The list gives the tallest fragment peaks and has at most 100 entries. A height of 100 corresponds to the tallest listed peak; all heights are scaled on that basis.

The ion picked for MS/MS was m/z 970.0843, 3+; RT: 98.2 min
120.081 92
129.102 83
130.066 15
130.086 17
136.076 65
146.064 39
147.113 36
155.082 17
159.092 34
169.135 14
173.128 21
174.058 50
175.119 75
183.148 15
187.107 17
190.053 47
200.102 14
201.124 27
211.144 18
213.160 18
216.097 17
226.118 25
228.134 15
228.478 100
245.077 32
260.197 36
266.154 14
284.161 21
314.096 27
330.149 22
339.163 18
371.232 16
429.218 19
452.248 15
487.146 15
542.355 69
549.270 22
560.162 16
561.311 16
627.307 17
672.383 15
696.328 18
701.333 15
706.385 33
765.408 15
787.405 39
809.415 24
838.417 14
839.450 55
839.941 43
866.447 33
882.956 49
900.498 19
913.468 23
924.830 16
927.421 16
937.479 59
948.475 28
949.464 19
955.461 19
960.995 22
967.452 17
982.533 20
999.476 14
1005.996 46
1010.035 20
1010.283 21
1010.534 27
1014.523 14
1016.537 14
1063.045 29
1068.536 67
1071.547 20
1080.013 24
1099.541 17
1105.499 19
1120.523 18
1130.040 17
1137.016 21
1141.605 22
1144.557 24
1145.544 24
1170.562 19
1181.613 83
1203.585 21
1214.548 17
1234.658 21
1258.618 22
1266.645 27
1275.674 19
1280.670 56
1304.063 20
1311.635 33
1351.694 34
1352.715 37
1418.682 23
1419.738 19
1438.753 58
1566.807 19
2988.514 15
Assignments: y1 (147.113), y2 (260.197), y5 (549.270), y6 (696.328), y7 (809.415), y11 (1311.635), y14++ (839.450), y15++ (882.956), y16++ (948.475), y17++ (1005.996), y19++ (1137.016), b1 (174.058), y1-H2O (129.102), y1-NH3 (130.086), y3-H2O (371.232), y8-NH3 (955.461), b4-H2O (487.146), a1 (146.064), internal MSPL (429.218), immonium F (120.081), immonium Y (136.076)
Candidates:
  (ac)-MEDSMDM(ox)DMSPLRPQNYLFGCELK (strong, 90%)
  (ac)-MEDSM(ox)DMDMSPLRPQNYLFGCELK (very weak, 5%)
Mods: acetylation on the N-terminus and oxidation on M7
Formula: C122H190N30O42S5
Mass error: +1.8 ppm
Bond coverage: 12 of 23
Protein match: Nucleophosmin (NPM1, P06748)
Protein positions: 1-24
Organism: Homo sapiens
Measured neutral mass: 2907.231 Da
Probable co-eluting peptide: LSTAQSAVLMATGFIWSR [z=2] - y1 (175.119), b2 (201.124), y4 (561.311), y6 (765.408), y7 (866.447), y10 (1181.613), y13 (1438.753), y14 (1566.807)

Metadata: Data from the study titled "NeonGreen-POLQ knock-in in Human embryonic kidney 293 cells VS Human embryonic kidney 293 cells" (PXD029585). Organism: Homo sapiens. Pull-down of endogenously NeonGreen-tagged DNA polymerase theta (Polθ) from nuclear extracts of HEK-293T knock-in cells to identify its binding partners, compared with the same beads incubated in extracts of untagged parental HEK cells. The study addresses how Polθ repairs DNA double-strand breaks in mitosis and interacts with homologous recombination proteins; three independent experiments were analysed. Sample conditions: strain: HEK-293T; material: nuclear extract; extract: mNeonGreen-Trap immunoprecipitation. Cleaved with trypsin. The mass spectrometer used was Orbitrap Exploris 480, with HCD as the fragmentation method.